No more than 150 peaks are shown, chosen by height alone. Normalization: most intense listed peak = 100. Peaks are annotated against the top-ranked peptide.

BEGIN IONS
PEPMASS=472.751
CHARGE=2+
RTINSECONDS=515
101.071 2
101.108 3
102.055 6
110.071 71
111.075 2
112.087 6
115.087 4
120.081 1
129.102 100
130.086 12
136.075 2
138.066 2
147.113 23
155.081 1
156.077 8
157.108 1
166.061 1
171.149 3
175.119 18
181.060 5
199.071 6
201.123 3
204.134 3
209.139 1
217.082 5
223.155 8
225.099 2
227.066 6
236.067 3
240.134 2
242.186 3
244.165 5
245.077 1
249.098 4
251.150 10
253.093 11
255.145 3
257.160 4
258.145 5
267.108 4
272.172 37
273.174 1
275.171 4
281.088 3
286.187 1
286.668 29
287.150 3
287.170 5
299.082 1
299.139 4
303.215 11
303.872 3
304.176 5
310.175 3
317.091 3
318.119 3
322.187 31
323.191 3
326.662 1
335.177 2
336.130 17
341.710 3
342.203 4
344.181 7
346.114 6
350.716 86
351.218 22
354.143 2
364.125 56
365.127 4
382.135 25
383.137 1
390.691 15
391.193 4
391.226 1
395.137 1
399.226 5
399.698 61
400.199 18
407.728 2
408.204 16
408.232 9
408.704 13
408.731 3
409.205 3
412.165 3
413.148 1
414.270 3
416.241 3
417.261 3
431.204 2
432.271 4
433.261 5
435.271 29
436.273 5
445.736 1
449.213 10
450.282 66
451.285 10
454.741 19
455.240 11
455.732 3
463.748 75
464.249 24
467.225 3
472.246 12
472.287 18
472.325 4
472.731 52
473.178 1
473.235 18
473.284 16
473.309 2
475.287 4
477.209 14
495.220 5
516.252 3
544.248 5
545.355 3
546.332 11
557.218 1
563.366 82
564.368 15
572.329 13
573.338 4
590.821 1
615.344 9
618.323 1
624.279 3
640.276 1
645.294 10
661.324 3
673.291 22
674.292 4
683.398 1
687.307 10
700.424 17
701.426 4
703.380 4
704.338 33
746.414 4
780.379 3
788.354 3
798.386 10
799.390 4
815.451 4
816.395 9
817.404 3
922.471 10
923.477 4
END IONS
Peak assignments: 147.113 y1 | 303.215 y2 | 450.282 y3 | 563.366 y4 | 700.424 y5 | 350.716 y5(2+) | 815.451 y6 | 408.232 y6(2+) | 245.077 b2 | 382.135 b3 | 495.220 b4 | 798.386 b6 | 399.698 b6(2+) | 129.102 y1-H2O | 130.086 y1-NH3 | 286.187 y2-NH3 | 432.271 y3-H2O | 545.355 y4-H2O | 683.398 y5-NH3 | 342.203 y5-NH3(2+) | 399.226 y6-H2O(2+) | 227.066 b2-H2O | 364.125 b3-H2O | 477.209 b4-H2O | 624.279 b5-H2O | 780.379 b6-H2O | 390.691 b6-H2O(2+) | 102.055 a1 | 217.082 a2 | 354.143 a3 | 467.225 a4 | 463.748 parent-H2O(2+) | 223.155 internal-HL-CO | 225.099 internal-DH-CO | 251.150 internal-HL | 253.093 internal-DH | 304.176 internal-FR | 417.261 internal-LFR | 101.108 immonium K | 110.071 immonium H | 112.087 immonium R-NH3 | 120.081 immonium F | 111.075 immonium H isotope | 351.218 y5(2+) isotope | 365.127 b3-H2O isotope | 383.137 b3 isotope | 391.193 b6-H2O(2+) isotope | 400.199 b6(2+) isotope | 408.731 y6(2+) isotope | 451.285 y3 isotope | 464.249 parent-H2O(2+) isotope | 564.368 y4 isotope | 701.426 y5 isotope | 799.390 b6 isotope
Leading candidate: EDHLFRK, near certain
Formula: C42H65N13O12 | Share of listed intensity explained: 58% | Backbone bonds with an ion: 6 of 6 | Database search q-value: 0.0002 | Protein match: HLA class II histocompatibility antigen, DR alpha chain (HLA-DRA, P01903) | Organism: Homo sapiens | Observed mass: 943.487 Da | Order not shown by the fragments: none

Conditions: Origin (species): Homo sapiens. Digestion of the proteins employed trypsin. Peptides were fragmented with HCD and the spectra were recorded on Q Exactive.